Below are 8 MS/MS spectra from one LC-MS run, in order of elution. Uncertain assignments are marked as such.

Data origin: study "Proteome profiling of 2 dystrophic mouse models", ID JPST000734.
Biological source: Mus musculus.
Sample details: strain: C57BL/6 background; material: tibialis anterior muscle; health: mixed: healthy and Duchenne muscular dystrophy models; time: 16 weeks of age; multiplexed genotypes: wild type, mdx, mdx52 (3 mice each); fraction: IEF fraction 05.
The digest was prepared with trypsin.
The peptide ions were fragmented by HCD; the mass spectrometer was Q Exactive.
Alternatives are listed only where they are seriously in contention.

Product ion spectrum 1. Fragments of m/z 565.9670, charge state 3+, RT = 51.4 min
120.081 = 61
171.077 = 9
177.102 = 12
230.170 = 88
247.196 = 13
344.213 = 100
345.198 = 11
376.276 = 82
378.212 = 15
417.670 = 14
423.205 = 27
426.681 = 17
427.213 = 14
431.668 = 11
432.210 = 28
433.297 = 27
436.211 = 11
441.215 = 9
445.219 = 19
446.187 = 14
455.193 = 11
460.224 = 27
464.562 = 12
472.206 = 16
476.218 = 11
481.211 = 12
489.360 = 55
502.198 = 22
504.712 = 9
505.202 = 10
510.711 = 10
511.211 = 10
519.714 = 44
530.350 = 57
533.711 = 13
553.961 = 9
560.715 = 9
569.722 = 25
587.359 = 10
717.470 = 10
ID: [+229.1629]-DDVVAPDLDLK[+229.1629] with a calcium ion in place of two protons (+37.947 Da); the site is not settled (probable, 90%)
Organism: Mus musculus
Observed mass: 1694.879 Da
Explained peaks: tag ion = 230.170, y1+ = 376.276, y2+ = 489.360, b2+ = 460.224, y5-NH3++ = 427.213, b1+ = 345.198, y4+ = 717.470, y3-NH3+ = 587.359

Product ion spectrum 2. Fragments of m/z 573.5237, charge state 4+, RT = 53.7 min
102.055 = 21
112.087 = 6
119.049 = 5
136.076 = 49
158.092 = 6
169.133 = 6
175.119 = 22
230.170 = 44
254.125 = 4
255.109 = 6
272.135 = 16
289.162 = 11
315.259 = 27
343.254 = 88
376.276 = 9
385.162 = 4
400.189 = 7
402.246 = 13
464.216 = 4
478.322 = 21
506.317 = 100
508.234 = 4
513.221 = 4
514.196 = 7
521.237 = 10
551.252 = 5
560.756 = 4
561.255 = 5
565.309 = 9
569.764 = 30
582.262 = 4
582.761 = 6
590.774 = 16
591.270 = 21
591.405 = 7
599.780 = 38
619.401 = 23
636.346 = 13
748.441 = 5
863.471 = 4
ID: [+229.1629]-LYLEDDDPVQAEAYINR + a calcium ion in place of two protons (+37.947 Da) (site open) (probable, 90%)
Organism: Mus musculus
Observed mass: 2290.066 Da
Explained peaks: b2+ = 506.317, b1+ = 343.254, immonium Y = 136.076, tag ion = 230.170, y10++ = 599.780, a1+ = 315.259, b3+ = 619.401, y1+ = 175.119, a2+ = 478.322, y10-NH3++ = 591.270, immonium E = 102.055, y2-NH3+ = 272.135, y10-H2O++ = 590.774, y3+ = 402.246, y5+ = 636.346, y2+ = 289.162, y4+ = 565.309, a3+ = 591.405, immonium R-NH3 = 112.087, y1-NH3+ = 158.092, y9++ = 551.252, b4+ = 748.441, b5+ = 863.471

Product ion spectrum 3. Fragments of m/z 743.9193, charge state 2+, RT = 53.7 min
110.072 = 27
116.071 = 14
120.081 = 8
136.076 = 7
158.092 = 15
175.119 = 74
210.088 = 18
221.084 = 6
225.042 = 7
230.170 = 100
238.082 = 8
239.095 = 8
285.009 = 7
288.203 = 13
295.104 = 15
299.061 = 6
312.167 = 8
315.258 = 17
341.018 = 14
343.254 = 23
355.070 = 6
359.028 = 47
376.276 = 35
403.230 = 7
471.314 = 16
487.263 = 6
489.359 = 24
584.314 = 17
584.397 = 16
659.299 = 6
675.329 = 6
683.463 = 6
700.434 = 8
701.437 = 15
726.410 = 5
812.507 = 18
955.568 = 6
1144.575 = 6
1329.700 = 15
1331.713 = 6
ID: [+229.1629]-IQLVEE[+14.0157]ELDR (probable, 85%); or none of these (outside chance, 15%)
Mass error: -0.1 ppm
Observed mass: 1485.824 Da
Explained peaks: tag ion = 230.170, y1+ = 175.119, b1+ = 343.254, b5+ = 812.507, a1+ = 315.258, b3+ = 584.397, b2+ = 471.314, y1-NH3+ = 158.092, y3+ = 403.230, y5+ = 675.329, y9+ = 1144.575, b4+ = 683.463, b6+ = 955.568

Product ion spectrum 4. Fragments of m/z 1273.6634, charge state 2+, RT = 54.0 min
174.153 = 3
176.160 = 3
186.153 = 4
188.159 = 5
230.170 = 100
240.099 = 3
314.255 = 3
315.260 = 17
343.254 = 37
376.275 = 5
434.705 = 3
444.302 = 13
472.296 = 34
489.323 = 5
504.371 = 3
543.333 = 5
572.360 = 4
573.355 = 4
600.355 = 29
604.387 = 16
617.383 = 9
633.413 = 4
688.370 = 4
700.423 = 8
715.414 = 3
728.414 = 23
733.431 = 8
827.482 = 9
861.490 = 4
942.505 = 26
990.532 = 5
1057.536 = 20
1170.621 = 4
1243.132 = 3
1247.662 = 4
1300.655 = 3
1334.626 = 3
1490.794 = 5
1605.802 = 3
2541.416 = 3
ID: [+229.1629]-LEQQVDDLEGSLEQEK[+100.0160]K[+229.1629] (probable, 90%)
Mass error: -1.7 ppm
Observed mass: 2545.312 Da
Explained peaks: tag ion = 230.170, b1+ = 343.254, b2+ = 472.296, b3+ = 600.355, b6+ = 942.505, b4+ = 728.414, b7+ = 1057.536, a1+ = 315.260, y2+ = 604.387, a2+ = 444.302, b5+ = 827.482, y3+ = 733.431, a4+ = 700.423, y1+ = 376.275, y5+ = 990.532, y4+ = 861.490, b8+ = 1170.621, y8+ = 1247.662, a3+ = 572.360, y3-H2O+ = 715.414

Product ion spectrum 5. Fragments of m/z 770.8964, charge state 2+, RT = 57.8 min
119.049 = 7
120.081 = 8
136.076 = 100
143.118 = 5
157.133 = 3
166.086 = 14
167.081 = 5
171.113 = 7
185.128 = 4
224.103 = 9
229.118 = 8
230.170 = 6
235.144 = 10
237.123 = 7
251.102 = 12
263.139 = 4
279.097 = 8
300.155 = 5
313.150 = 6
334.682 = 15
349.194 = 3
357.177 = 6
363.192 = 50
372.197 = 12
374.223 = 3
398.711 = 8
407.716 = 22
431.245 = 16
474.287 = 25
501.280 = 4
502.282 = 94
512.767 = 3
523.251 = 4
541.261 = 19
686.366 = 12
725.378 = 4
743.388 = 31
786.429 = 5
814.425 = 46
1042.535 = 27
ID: [+229.1629]-GSGAPSGALDYVAF (secure, 99%)
Mass error: +0.7 ppm
Organism: Mus musculus
Observed mass: 1539.778 Da
Explained peaks: immonium Y = 136.076, b4+ = 502.282, b8+ = 814.425, b7+ = 743.388, b10+ = 1042.535, a4+ = 474.287, int PSGALD = 541.261, b3+ = 431.245, y1+ = 166.086, b6+ = 686.366, int DY-CO = 251.102, int YV-CO = 235.144, int LD = 229.118, immonium F = 120.081, int DY = 279.097, int VA = 171.113, y2+ = 237.123, tag ion = 230.170, int GALD = 357.177, int SGAP = 313.150, int VA-CO = 143.118, int ALD = 300.155, a8+ = 786.429, int YV = 263.139, b7-H2O+ = 725.378, int AL = 185.128, b2+ = 374.223, int AL-CO = 157.133

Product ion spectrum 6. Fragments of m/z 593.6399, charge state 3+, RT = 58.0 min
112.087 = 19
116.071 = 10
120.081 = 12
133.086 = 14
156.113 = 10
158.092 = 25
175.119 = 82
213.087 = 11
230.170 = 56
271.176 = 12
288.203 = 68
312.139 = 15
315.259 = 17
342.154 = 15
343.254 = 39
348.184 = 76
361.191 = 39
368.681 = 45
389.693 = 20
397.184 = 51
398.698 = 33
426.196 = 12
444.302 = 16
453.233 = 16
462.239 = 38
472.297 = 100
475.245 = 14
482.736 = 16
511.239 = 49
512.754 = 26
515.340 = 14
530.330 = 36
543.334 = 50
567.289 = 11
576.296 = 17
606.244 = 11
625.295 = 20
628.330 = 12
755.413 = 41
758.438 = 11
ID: [+229.1629]-LEAPDIDLDLELR + a calcium ion in place of two protons (+37.947 Da) (site open) (probable, 90%)
Observed mass: 1777.898 Da
Explained peaks: b2+ = 472.297, y1+ = 175.119, y2+ = 288.203, tag ion = 230.170, b3+ = 543.334, b5+ = 755.413, b1+ = 343.254, y4+ = 530.330, y8++ = 512.754, y1-NH3+ = 158.092, immonium R-NH3 = 112.087, a1+ = 315.259, a2+ = 444.302, a3+ = 515.340, y5-NH3+ = 628.330, y2-NH3+ = 271.176, y6+ = 758.438, int PD = 213.087

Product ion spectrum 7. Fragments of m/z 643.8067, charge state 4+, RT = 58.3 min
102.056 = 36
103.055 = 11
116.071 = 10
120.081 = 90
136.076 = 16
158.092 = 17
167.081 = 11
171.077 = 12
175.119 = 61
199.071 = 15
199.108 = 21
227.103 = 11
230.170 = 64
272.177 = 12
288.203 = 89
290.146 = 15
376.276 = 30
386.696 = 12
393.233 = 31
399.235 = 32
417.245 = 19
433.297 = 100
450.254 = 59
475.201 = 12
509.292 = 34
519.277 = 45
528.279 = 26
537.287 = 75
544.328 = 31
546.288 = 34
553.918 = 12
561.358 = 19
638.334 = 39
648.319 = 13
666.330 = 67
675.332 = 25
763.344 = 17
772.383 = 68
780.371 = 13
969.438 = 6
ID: not identified
Observed mass: 2571.198 Da

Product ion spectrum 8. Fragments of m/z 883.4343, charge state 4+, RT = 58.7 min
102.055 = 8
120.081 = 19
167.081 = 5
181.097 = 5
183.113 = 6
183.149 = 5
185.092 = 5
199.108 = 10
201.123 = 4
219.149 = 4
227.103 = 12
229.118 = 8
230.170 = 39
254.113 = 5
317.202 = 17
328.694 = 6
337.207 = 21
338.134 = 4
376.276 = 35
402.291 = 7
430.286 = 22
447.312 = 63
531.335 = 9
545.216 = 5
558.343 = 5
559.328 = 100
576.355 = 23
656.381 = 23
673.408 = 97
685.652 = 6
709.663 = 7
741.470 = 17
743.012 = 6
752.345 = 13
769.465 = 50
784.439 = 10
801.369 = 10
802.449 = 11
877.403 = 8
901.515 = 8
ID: [+229.1629]-SLEPLPSSGTDFGALGEEAEFVEVEPEAK[+229.1629] and a calcium ion in place of two protons (+37.947 Da), position not fixed by the fragments (uncertain, 40%); or none of these (uncertain, 60%)
Observed mass: 3529.708 Da
Explained peaks: b3+ = 559.328, y4+ = 673.408, y2+ = 447.312, b5+ = 769.465, tag ion = 230.170, y1+ = 376.276, y3+ = 576.355, b4+ = 656.381, b2+ = 430.286, y4++ = 337.207, immonium F = 120.081, b1+ = 317.202, a5+ = 741.470, int EP = 227.103, y5+ = 802.449, int EP-CO = 199.108, y5-H2O+ = 784.439, a3+ = 531.335, immonium E = 102.055, int VE = 229.118, y6+ = 901.515, a2+ = 402.291, y4-NH3++ = 328.694, int PSSGTD = 545.216, int PS-H2O = 167.081, int PS = 185.092, y3-H2O+ = 558.343, int VE-CO = 201.123